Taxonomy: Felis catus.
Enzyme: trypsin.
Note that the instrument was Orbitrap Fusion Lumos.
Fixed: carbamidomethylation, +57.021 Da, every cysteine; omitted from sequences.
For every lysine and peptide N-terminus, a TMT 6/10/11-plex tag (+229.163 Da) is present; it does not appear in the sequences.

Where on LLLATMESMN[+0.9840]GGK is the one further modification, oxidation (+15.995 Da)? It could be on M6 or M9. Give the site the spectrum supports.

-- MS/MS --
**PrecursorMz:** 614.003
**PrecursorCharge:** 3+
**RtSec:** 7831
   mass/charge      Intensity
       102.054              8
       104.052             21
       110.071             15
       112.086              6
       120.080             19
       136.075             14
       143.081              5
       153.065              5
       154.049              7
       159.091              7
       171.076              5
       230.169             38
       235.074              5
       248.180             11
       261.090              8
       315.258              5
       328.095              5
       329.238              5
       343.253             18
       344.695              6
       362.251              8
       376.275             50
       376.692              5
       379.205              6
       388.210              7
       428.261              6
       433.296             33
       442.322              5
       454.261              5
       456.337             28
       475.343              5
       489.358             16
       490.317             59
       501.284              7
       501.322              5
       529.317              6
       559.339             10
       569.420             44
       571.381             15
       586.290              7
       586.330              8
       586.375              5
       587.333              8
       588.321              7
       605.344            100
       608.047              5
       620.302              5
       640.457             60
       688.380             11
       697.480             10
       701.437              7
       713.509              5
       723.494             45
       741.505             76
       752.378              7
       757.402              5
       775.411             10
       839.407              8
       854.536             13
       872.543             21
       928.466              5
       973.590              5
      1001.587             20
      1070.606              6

On the basis of y6+ at 839.407, b6+ at 872.543 and b7+ at 1001.587, the site that fits is M9, not M6. The peptide is LLLATMESM[+15.9949]N[+0.9840]GGK; the site is M9.

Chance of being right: 0.99
Fragment matches: imm(E) 102.054, imm(M) 104.052, intact tag 230.169, SM[+15.9949] internal 235.074, ME internal 261.090, a1+ 315.258, b1+ 343.253, y5-CH4SO++ 344.695, y1+ 376.275, y5++ 376.692, y2+ 433.296, b2+ 456.337, y3+ 490.317, b3+ 569.420, y4-H2O+ 587.333, y4-NH3+ 588.321, y4+ 605.344, b4+ 640.457, y5-CH4SO+ 688.380, a5+ 713.509, b5-H2O+ 723.494, b5+ 741.505, y5+ 752.378, y6-CH4SO+ 775.411, y6+ 839.407, b6-H2O+ 854.536, b6+ 872.543, a7+ 973.590, b7+ 1001.587, b8-H2O+ 1070.606